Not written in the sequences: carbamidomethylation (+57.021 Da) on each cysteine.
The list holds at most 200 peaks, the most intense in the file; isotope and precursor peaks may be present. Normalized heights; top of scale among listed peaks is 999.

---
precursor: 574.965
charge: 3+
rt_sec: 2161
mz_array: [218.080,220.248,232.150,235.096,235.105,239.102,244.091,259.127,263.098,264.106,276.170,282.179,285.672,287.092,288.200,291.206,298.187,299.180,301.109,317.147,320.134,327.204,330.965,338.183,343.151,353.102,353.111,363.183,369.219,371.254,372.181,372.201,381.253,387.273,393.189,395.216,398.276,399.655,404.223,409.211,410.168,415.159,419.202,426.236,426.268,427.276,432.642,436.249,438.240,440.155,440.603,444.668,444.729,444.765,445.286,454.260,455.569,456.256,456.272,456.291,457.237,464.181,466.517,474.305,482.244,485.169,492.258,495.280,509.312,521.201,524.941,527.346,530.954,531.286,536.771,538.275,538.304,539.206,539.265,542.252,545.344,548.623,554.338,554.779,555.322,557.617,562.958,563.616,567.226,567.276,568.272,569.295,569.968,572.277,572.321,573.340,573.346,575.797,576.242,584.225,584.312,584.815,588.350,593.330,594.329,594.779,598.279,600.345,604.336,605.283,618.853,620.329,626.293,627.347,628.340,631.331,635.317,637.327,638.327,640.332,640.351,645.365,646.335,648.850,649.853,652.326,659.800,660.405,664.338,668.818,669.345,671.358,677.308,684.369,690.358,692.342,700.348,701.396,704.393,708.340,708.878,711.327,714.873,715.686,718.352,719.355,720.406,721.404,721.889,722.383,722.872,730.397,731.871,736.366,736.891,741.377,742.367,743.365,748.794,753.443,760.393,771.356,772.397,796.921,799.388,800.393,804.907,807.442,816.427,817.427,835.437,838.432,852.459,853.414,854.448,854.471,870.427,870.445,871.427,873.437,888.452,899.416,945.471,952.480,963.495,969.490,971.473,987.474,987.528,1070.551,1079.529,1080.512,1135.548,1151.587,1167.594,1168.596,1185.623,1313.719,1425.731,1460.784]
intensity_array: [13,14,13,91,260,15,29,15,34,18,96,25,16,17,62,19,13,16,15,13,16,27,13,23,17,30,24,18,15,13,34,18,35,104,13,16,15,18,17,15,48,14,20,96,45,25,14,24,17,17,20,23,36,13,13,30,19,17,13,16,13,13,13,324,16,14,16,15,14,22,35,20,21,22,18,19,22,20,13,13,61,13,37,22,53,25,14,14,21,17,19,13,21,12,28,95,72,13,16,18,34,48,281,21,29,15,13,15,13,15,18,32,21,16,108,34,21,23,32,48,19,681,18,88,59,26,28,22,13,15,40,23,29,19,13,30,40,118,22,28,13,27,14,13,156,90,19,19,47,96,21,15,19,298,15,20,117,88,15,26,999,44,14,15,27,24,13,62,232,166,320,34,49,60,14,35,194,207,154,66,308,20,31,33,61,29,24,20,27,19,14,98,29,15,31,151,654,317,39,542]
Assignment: DFFKPTVQDGNSVLR [99%]
PTMs: none; Calculated monoisotopic mass: 1721.8737 Da; Backbone bonds with an ion: 12 of 14; Order not shown by the fragments: D1-F2, L14-R15
Assigned peaks: [(235.105, "a2"), (244.091, "int QD"), (263.098, "b2"), (276.170, "int FK"), (285.672, "y5-H2O²⁺"), (288.200, "y2"), (327.204, "int KPT"), (372.181, "y7-NH3²⁺"), (387.273, "y3"), (409.211, "b7-H2O²⁺"), (410.168, "b3"), (415.159, "int QDGN"), (426.236, "int PTVQ"), (444.729, "y8²⁺"), (456.291, "y4-H2O"), (474.305, "y4"), (482.244, "b8²⁺"), (538.275, "b4"), (568.272, "b10²⁺"), (569.295, "precursor-NH3³⁺"), (584.312, "y11-H2O²⁺"), (584.815, "y11-H2O²⁺+i"), (588.350, "y5"), (598.279, "int PTVQDG"), (627.347, "y6-H2O"), (628.340, "y6-NH3"), (635.317, "b5"), (645.365, "y6"), (648.850, "y12-NH3²⁺"), (659.800, "b12-H2O²⁺"), (668.818, "b12²⁺"), (718.352, "b13²⁺"), (721.889, "y13-H2O²⁺"), (722.383, "y13-NH3²⁺"), (736.366, "b6"), (760.393, "y7"), (807.442, "a7"), (835.437, "b7"), (870.445, "y8-H2O"), (888.452, "y8"), (945.471, "b8-H2O"), (963.495, "b8"), (987.528, "y9"), (1070.551, "y10-H2O"), (1135.548, "b10"), (1167.594, "y11-H2O"), (1168.596, "y11-NH3"), (1185.623, "y11"), (1313.719, "y12"), (1460.784, "y13")]

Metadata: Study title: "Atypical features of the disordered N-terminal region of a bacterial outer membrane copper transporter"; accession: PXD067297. Species of origin: Caulobacter vibrioides NA1000. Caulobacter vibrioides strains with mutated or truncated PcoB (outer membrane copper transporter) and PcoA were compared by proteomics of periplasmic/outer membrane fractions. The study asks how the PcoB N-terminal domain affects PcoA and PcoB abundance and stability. The sample: strain: NA1000; medium: PYE. The digestion used trypsin. Spectra were acquired on timsTOF Pro.